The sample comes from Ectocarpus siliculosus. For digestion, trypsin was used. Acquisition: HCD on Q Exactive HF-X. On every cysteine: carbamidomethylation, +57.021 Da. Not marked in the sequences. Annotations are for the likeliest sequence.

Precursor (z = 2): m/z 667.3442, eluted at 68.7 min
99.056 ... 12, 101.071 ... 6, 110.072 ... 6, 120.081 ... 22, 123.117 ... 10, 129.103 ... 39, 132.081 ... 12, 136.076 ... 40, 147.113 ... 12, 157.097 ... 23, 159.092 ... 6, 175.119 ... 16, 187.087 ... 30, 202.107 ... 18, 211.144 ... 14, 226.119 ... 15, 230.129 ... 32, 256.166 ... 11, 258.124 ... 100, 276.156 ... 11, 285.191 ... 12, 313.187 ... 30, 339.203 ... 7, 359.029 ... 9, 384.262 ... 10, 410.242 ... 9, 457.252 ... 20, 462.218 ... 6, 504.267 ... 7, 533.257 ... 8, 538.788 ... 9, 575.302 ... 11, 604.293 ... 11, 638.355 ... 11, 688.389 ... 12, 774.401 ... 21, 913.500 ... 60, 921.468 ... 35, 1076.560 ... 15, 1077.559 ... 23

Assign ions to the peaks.
147.113  y1
276.156  y2
504.267  y4
575.302  y5
688.389  y6
913.500  y8
457.252  y8^2
1076.560  y9
538.788  y9^2
258.124  b2
129.103  y1-H2O
230.129  a2
226.119  int PQ
339.203  int PQL
410.242  int PQLA
638.355  int PQLALD
101.071  immonium Q
136.076  immonium Y
159.092  immonium W

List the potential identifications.
AWYPQLALDEK, 99%
Probably mixed in: GVVGVFGLAADEAK, 2+, precursor 666.86. Ions: b2 157.097, b3 256.166, b4 313.187, y4 462.218, y5 533.257, y6 604.293, y8 774.401, y9 921.468, y11 1077.559